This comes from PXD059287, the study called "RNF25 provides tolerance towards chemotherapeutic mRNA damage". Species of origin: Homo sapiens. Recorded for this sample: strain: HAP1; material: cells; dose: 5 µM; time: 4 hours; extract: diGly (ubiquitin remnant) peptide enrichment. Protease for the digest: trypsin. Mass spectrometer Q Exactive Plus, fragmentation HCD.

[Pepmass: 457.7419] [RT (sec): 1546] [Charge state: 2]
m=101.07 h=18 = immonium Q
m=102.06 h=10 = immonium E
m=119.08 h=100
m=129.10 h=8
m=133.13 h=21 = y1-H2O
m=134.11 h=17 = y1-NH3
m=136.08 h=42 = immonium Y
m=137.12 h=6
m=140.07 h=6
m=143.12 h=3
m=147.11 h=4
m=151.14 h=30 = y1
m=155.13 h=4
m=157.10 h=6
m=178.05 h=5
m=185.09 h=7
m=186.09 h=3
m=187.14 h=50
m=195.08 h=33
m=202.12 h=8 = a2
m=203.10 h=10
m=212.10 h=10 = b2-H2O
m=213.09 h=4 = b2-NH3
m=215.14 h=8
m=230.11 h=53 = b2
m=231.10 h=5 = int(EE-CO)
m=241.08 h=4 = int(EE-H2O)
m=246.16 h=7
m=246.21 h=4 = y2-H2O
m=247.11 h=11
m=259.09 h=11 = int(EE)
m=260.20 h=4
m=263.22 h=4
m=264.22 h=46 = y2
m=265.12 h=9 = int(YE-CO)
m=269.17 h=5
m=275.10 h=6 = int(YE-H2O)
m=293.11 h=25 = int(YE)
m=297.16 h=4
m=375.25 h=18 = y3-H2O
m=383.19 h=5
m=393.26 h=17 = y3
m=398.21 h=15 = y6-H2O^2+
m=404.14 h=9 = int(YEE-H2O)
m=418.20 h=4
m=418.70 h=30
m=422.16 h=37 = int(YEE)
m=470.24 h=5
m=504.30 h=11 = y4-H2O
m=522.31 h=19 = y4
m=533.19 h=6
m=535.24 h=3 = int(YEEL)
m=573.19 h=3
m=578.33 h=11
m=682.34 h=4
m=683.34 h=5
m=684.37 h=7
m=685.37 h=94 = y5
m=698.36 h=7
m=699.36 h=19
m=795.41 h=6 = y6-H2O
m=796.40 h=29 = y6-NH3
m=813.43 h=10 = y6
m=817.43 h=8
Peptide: TQYEELK[+4.0251] [very high]
Modifications: a SILAC label on K7
Backbone bonds with an ion: 6 of 6
Protein match: Nucleoprotein TPR (TPR, P12270)
Protein positions: 1443-1449